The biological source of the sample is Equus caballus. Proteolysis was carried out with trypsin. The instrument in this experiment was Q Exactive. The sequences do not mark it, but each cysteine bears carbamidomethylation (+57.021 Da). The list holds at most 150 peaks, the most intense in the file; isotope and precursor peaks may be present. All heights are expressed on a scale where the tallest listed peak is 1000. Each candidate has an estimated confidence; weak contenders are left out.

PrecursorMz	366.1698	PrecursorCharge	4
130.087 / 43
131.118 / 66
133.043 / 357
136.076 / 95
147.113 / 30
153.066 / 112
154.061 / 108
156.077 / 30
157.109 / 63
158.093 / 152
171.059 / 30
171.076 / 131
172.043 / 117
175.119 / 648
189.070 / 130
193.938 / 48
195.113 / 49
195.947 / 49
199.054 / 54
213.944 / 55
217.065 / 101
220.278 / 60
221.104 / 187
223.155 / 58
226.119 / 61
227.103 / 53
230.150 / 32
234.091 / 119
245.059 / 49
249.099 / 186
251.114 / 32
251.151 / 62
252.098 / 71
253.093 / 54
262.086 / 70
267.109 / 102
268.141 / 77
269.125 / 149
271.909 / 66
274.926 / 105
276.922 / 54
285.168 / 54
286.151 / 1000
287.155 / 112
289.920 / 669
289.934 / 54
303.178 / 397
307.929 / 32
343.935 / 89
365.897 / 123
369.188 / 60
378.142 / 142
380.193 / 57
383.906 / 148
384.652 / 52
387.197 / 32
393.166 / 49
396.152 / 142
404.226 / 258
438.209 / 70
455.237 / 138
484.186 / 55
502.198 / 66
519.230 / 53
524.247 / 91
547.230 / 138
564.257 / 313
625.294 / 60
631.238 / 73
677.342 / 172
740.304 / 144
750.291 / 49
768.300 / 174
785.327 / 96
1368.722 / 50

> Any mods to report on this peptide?
None to report.

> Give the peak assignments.
133.043 is a1 | 157.109 is y1-18 | 158.093 is y1-17 | 175.119 is y1 | 223.155 is internal-HL-28 | 230.150 is internal-TK | 234.091 is a2 | 249.099 is internal-EH-18 | 251.114 is b4-18^2 | 251.151 is internal-HL | 262.086 is b2 | 267.109 is internal-EH | 285.168 is y2-18 | 286.151 is y2-17 | 287.155 is y2-17 isotope | 303.178 is y2 | 378.142 is internal-EEH-18 | 380.193 is internal-EHL | 384.652 is b6-17^2 | 387.197 is y3-17 | 393.166 is b6^2 | 396.152 is internal-EEH | 404.226 is y3 | 502.198 is b4-17 | 524.247 is internal-KEEH | 547.230 is y4-17 | 564.257 is y4 | 631.238 is b5-17 | 677.342 is y5 | 768.300 is b6-17 | 785.327 is b6

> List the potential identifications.
CTKEEHLCTQR, secure

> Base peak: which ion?
Peak at m/z 286.151, assigned y2-17: the last 2 residues (QR), charge 1+ after loss of ammonia.

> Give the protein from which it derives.
Nucleoporin 210 like (TPM3, A0A5F5PP35), residues 160 to 170.

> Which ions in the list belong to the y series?
y1, y2, y3, y4 and y5.

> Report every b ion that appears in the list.
b2 and b6.